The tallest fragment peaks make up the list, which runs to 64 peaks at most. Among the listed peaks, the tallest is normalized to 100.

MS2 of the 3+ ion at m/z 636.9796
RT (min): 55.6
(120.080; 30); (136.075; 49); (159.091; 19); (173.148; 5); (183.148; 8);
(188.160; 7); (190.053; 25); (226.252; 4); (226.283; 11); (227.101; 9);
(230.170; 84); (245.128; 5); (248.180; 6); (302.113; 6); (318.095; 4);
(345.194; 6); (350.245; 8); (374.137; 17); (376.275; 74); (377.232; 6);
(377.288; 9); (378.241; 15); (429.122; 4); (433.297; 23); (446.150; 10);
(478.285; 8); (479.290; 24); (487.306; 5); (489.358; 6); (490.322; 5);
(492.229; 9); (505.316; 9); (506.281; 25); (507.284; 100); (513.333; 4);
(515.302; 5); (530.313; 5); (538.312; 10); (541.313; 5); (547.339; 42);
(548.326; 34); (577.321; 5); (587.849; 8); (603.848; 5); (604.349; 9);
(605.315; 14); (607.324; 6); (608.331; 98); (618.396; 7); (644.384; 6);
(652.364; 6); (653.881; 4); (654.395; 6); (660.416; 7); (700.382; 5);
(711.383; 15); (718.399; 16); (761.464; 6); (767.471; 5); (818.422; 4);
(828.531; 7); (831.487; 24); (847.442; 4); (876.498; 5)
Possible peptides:
1. (ac)-M(ox)QSDDVIWDTLGNK(tmt) | 99%
Modifications: acetylation on the N-terminus, oxidation on M1 and a TMT 6/10/11-plex tag on K14
Mass error: +1.7 ppm
Matched intensity: 26%
Backbone bonds with an ion: 6 of 13
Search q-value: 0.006
Protein match: Protein MAK16 homolog (MAK16, Q9BXY0)
Position in protein: 1-14
Measured neutral mass: 1907.917 Da
Order not fixed by the main ion series: Q2-W8, T10-L11
Peak annotations:
(120.080; 30) <none>; (136.075; 49) <none>; (159.091; 19) <immonium W>; (173.148; 5) <none>; (183.148; 8) <none>;
(188.160; 7) <none>; (190.053; 25) <b1>; (226.252; 4) <none>; (226.283; 11) <none>; (227.101; 9) <none>;
(230.170; 84) <cleaved tag>; (245.128; 5) <none>; (248.180; 6) <none>; (302.113; 6) <none>; (318.095; 4) <none>;
(345.194; 6) <none>; (350.245; 8) <none>; (374.137; 17) <none>; (376.275; 74) <y1>; (377.232; 6) <none>;
(377.288; 9) <none>; (378.241; 15) <none>; (429.122; 4) <none>; (433.297; 23) <none>; (446.150; 10) <none>;
(478.285; 8) <none>; (479.290; 24) <none>; (487.306; 5) <none>; (489.358; 6) <none>; (490.322; 5) <y2>;
(492.229; 9) <none>; (505.316; 9) <none>; (506.281; 25) <none>; (507.284; 100) <none>; (513.333; 4) <none>;
(515.302; 5) <none>; (530.313; 5) <y3-NH3>; (538.312; 10) <none>; (541.313; 5) <none>; (547.339; 42) <y3>;
(548.326; 34) <none>; (577.321; 5) <none>; (587.849; 8) <none>; (603.848; 5) <none>; (604.349; 9) <none>;
(605.315; 14) <none>; (607.324; 6) <none>; (608.331; 98) <none>; (618.396; 7) <none>; (644.384; 6) <none>;
(652.364; 6) <none>; (653.881; 4) <none>; (654.395; 6) <none>; (660.416; 7) <none>; (700.382; 5) <none>;
(711.383; 15) <none>; (718.399; 16) <none>; (761.464; 6) <y5>; (767.471; 5) <none>; (818.422; 4) <none>;
(828.531; 7) <none>; (831.487; 24) <none>; (847.442; 4) <none>; (876.498; 5) <y6>

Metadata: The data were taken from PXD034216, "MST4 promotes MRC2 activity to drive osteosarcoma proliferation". Species of origin: Homo sapiens. Experimental condition: strain: SaOS-2; material: osteosarcoma cells; tmt mix: MST4 overexpression and empty vector control, three replicates each. Protease used: trypsin. Tandem mass spectra were obtained on Orbitrap Fusion by means of HCD fragmentation.